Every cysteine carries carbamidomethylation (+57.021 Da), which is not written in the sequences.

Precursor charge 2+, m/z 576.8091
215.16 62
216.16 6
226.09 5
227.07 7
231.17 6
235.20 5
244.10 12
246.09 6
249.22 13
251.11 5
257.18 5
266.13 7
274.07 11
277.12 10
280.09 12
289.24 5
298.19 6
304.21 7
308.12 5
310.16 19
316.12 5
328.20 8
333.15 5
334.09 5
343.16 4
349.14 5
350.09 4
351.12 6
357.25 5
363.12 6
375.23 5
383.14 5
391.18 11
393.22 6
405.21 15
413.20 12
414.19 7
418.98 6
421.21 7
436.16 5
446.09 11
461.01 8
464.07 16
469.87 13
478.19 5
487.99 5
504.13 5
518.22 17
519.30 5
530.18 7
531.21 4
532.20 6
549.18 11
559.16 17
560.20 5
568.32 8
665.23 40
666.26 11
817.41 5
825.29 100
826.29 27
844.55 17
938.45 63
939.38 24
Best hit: TLICFLTER
Confidence: confident
Modified residues: only the fixed ones
Calculated mass: 1151.6009 Da
Mass error: +2.4 ppm
Share of listed intensity explained: 55%
Backbone bonds with an ion: 6 of 8
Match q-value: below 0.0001
Protein: Polyketide synthase PksM (pksM, P40872)
Residues: 2946-2954
What each peak is: y6 = 825.29, y7 = 938.45, b2 = 215.16, y5 = 665.23, y6 M+1 = 826.29, y7 M+1 = 939.38, b3-H2O = 310.16, y4 = 518.22, y3 = 405.21, y7++ = 469.87, y6++ = 413.20, y5 M+1 = 666.26, b3 = 328.20, y2 = 304.21, y5++ = 333.15, y4 M+1 = 519.30

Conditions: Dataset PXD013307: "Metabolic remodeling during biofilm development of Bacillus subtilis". The sample is from Bacillus subtilis subsp. subtilis NCIB 3610 = ATCC 6051 = DSM 10. The sample: strain: NCIB 3610; material: pellicle biofilm cells; time: 32 h. Proteolytic enzyme: trypsin. How were the ions fragmented? By HCD. Fragment masses are of low resolution, good to about 0.5 m/z.